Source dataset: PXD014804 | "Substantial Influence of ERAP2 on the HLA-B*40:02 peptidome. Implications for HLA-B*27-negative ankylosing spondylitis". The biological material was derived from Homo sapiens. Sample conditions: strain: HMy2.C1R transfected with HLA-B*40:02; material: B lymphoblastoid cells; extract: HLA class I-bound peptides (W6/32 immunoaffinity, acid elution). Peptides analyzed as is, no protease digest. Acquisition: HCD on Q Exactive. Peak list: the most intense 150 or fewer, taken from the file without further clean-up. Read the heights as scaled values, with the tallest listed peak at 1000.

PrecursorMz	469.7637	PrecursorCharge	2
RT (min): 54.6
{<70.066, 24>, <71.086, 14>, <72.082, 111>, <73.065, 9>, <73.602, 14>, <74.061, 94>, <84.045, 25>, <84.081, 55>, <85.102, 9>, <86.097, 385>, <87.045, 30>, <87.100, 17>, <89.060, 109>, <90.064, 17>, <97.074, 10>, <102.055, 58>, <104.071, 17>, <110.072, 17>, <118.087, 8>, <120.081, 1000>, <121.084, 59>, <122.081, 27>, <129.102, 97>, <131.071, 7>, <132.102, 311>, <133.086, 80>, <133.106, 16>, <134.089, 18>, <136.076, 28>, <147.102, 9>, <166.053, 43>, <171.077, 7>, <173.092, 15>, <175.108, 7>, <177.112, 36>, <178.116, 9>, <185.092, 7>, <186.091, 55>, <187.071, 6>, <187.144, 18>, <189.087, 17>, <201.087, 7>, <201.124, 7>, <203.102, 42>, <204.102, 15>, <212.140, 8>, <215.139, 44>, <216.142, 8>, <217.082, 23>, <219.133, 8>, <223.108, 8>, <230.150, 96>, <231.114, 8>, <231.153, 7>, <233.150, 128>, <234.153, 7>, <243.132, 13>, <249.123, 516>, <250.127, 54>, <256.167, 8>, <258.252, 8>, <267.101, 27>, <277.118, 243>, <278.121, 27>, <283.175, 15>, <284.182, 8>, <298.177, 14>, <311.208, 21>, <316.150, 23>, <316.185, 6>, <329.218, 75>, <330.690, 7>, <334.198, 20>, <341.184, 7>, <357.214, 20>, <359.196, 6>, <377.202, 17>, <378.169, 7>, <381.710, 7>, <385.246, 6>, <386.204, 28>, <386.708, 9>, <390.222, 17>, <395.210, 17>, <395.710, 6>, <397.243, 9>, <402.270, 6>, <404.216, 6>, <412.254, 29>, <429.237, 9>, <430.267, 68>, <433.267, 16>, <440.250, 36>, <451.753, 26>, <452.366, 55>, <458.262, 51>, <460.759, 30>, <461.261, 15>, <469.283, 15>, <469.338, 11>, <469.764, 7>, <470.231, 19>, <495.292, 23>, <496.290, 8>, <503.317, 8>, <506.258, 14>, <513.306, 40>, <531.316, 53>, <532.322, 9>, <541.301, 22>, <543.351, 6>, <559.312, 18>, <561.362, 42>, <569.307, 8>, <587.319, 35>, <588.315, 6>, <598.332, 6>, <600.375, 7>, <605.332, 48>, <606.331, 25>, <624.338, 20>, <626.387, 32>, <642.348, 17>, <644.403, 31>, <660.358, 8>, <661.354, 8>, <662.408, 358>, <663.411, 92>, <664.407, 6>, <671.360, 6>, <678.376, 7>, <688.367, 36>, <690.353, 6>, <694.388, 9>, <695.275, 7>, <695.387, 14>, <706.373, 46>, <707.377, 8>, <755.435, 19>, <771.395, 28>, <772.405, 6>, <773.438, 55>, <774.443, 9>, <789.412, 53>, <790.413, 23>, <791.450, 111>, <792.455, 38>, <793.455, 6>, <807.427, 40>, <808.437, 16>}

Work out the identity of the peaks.
  72.082 Imm-V
  74.061 Imm-T
  84.045 Imm-E-H2O
  84.081 Imm-K-NH3
  86.097 Imm-L/I
  87.100 Imm-L/I isotope
  102.055 Imm-E
  120.081 Imm-F
  121.084 Imm-F isotope
  132.102 y1
  133.106 y1 isotope
  175.108 int(TT-CO)
  185.092 int(TT-H2O)
  201.124 int(VT)
  203.102 int(TT)
  212.140 int(TK-H2O)
  215.139 y2-H2O
  216.142 y2-H2O isotope
  230.150 int(TK)
  231.153 int(TK) isotope
  233.150 y2
  234.153 y2 isotope
  249.123 a2
  250.127 a2 isotope
  277.118 b2
  278.121 b2 isotope
  311.208 int(TKV-H2O)
  316.185 y3-H2O
  329.218 int(TKV)
  334.198 y3
  341.184 int(ETK-H2O)
  359.196 int(ETK)
  378.169 b3
  395.210 b7-H2O^2+
  395.710 b7-H2O^2+ isotope
  404.216 b7^2+
  430.267 int(TKVT)
  433.267 y4
  458.262 int(ETKV)
  460.759 prec-H2O^2+
  461.261 prec-H2O^2+ isotope
  469.764 prec^2+
  506.258 b4
  543.351 y5-H2O
  561.362 y5
  587.319 b5-H2O
  605.332 b5
  606.331 b5 isotope
  644.403 y6-H2O
  662.408 y6
  663.411 y6 isotope
  688.367 b6-H2O
  706.373 b6
  707.377 b6 isotope
  773.438 y7-H2O
  774.443 y7-H2O isotope
  789.412 b7-H2O
  790.413 b7-H2O isotope
  791.450 y7
  792.455 y7 isotope
  793.455 y7 2nd isotope
  807.427 b7

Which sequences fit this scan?
  FETKVTTL [0.99]